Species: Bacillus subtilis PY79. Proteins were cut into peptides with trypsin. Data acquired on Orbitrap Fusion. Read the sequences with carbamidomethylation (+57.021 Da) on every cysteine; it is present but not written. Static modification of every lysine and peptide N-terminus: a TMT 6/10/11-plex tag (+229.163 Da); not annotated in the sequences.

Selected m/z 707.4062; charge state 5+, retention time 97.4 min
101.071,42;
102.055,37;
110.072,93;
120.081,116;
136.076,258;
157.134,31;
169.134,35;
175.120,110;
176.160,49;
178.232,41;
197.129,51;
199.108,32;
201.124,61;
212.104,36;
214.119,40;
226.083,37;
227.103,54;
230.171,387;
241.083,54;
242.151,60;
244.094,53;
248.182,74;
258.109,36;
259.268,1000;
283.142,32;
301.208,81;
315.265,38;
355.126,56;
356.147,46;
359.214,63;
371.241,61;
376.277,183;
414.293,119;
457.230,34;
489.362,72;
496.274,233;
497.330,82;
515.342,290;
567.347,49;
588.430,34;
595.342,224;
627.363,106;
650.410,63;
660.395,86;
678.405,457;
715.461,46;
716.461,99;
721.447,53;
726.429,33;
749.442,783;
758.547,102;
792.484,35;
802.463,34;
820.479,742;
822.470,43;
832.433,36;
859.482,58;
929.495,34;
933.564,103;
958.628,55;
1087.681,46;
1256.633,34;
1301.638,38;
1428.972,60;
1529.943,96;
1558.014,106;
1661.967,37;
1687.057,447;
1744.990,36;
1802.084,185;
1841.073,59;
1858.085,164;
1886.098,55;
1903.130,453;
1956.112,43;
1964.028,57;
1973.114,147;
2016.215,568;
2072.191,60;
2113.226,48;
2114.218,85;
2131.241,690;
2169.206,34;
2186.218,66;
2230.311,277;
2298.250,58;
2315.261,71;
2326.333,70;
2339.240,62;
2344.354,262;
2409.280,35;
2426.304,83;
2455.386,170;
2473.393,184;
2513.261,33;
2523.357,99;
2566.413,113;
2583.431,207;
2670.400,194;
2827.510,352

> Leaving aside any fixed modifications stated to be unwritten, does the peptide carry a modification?
No, nothing to report.

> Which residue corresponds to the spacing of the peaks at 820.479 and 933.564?
A difference of 113.085 is observed; it matches leucine or isoleucine (L/I), residue mass 113.084.

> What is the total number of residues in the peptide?
Number of residues: 25.

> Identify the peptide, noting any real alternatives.
AITYAALQENVDLTNEEKLAELLKR
Confidence: 90%

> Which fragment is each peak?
{"Q immonium": 101.07, "E immonium": 102.06, "Y immonium": 136.08, "y1": 175.12, "whole tag": 230.17, "b1": 301.21, "b2": 414.29, "b3-H2O": 497.33, "b3": 515.34, "a4": 650.41, "b4-H2O": 660.40, "b4": 678.41, "a5": 721.45, "b5": 749.44, "y4": 758.55, "a6": 792.48, "b6-H2O": 802.46, "b6": 820.48, "b7": 933.56, "y6": 958.63, "y8": 1428.97, "y9": 1558.01, "y10": 1687.06, "y14-NH3": 2113.23, "y14-NH3 isotope": 2114.22, "y16-NH3": 2326.33, "y17-NH3": 2455.39, "y18-NH3": 2583.43}

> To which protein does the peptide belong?
Cytidylate kinase (cmk, A3F449), residues 41 to 65.

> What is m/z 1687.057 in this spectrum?
Peak m/z 1687.057 -> y10: the last 10 residues (EEKLAELLKR), charge 1+.

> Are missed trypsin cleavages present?
The number of missed sites is 2: after K18 and K24.

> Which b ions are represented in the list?
b1, b2, b3, b4, b5, b6 and b7.